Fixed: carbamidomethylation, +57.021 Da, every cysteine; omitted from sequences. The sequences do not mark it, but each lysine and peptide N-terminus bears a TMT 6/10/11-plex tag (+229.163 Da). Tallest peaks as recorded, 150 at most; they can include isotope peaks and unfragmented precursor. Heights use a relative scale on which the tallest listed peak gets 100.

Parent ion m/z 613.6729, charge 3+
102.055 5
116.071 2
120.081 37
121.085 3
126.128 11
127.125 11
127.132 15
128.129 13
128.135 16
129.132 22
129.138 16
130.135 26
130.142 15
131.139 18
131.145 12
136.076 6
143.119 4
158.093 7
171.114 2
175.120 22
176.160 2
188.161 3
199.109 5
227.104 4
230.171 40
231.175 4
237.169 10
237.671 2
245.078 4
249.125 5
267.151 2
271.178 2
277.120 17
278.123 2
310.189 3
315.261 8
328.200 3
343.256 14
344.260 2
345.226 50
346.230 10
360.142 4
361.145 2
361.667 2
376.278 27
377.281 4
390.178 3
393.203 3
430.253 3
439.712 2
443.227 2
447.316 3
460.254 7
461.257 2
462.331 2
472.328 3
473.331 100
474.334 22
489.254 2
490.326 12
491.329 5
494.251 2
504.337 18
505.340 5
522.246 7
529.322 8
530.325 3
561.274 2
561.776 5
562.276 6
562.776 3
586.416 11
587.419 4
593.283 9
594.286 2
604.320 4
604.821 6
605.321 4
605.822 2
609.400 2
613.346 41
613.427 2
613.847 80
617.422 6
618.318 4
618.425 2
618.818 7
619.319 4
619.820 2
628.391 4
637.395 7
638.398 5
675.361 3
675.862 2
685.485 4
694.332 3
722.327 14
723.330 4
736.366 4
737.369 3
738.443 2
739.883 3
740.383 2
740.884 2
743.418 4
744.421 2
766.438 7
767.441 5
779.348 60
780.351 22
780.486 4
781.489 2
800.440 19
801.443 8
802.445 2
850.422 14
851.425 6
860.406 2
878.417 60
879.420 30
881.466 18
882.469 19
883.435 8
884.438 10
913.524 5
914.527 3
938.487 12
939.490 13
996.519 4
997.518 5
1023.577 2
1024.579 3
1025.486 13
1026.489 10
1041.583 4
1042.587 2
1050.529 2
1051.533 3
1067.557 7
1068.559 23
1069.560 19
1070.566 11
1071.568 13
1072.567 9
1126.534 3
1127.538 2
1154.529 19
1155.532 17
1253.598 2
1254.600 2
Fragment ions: 376.278 [y1] | 473.331 [y2] | 237.169 [y2(2+)] | 586.416 [y3] | 685.485 [y4] | 393.203 [b1] | 522.246 [b2] | 593.283 [b3] | 722.327 [b4] | 779.348 [b5] | 878.417 [b6] | 1025.486 [b7] | 1154.529 [b8] | 1253.598 [b9] | 860.406 [b6-18] | 494.251 [a2] | 694.332 [a4] | 850.422 [a6] | 1126.534 [a8] | 249.125 [int(FE-28)] | 277.120 [int(FE)] | 102.055 [immonium E] | 120.081 [immonium F] | 230.171 [whole tag] | 126.128 [tag reporter] | 127.125 [tag reporter] | 127.132 [tag reporter] | 128.129 [tag reporter] | 128.135 [tag reporter] | 129.132 [tag reporter] | 129.138 [tag reporter] | 130.135 [tag reporter] | 130.142 [tag reporter] | 131.139 [tag reporter] | 131.145 [tag reporter] | 121.085 [immonium F M+1] | 231.175 [whole tag M+1] | 237.671 [y2(2+) M+1] | 278.123 [int(FE) M+1] | 377.281 [y1 M+1] | 474.334 [y2 M+1] | 587.419 [y3 M+1] | 594.286 [b3 M+1] | 723.330 [b4 M+1] | 780.351 [b5 M+1] | 851.425 [a6 M+1] | 879.420 [b6 M+1] | 1026.489 [b7 M+1] | 1127.538 [a8 M+1] | 1155.532 [b8 M+1] | 1254.600 [b9 M+1]
Interpretation: M[+31.9898]EAEGVFEVLPK, strong
Mods: dioxidation on M1
Precursor mass error: +3.7 ppm
Matched intensity: 52%
Cleavages seen: 11 of 11
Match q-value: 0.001
From protein: Small ribosomal subunit protein uS2 (rpsB, B8FRG5)
Residues whose order the peaks leave open: none

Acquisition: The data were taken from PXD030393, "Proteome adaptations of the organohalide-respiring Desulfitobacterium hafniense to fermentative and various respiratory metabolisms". Sampled organism(s): Desulfitobacterium hafniense DCB-2. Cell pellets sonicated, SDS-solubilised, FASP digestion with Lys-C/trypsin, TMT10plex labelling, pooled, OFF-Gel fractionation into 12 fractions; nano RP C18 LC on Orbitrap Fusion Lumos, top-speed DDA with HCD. Sample details: strain: DCB-2; material: cells; extract: OFF-Gel peptide fraction; fraction: 01. Proteins were subjected to digestion with trypsin. Instrument: Orbitrap Fusion Lumos (fragmentation by HCD).